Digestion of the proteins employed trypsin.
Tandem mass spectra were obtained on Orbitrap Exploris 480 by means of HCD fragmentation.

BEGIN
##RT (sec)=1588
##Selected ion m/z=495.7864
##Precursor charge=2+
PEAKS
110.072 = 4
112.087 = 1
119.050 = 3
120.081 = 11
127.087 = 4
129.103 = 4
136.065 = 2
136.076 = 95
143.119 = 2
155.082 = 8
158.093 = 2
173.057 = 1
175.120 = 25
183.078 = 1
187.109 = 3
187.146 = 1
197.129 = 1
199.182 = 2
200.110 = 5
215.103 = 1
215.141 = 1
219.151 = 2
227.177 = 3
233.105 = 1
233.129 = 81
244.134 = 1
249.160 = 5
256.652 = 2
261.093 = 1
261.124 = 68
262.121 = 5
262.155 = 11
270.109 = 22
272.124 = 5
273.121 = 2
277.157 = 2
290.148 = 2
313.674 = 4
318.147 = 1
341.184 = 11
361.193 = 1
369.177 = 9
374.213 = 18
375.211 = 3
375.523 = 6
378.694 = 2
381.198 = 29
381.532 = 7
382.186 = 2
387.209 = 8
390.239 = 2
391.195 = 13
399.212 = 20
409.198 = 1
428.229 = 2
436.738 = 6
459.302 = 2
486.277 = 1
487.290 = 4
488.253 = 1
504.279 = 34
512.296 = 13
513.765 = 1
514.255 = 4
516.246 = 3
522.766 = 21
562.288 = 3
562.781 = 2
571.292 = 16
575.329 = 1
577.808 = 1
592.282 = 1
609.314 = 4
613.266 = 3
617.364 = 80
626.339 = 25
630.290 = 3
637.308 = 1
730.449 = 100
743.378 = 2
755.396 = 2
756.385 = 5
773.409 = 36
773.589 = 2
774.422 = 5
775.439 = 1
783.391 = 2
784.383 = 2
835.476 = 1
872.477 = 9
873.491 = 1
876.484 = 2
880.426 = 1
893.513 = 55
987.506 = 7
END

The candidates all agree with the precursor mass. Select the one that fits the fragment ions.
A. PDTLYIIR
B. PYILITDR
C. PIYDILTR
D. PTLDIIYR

Final answer: B, PYILITDR. In terms of matched b and y ions, the counts are 2 for A, 10 for B, 4 for C and 2 for D.

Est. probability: 99%
Assigned peaks: 112.087 -> immonium R-NH3, 136.076 -> immonium Y, 158.093 -> y1-NH3, 175.120 -> y1, 187.146 -> int. IT-CO, 197.129 -> int. IT-H2O, 199.182 -> int. IL-CO, 215.141 -> int. IT, 227.177 -> int. IL, 233.129 -> a2, 244.134 -> y4-NH3²⁺, 249.160 -> int. YI-CO, 261.124 -> b2, 273.121 -> y2-NH3, 277.157 -> int. YI, 290.148 -> y2, 374.213 -> b3, 390.239 -> int. YIL, 391.195 -> y3, 459.302 -> a4, 487.290 -> b4, 504.279 -> y4, 617.364 -> y5, 730.449 -> y6, 876.484 -> y7-NH3, 893.513 -> y7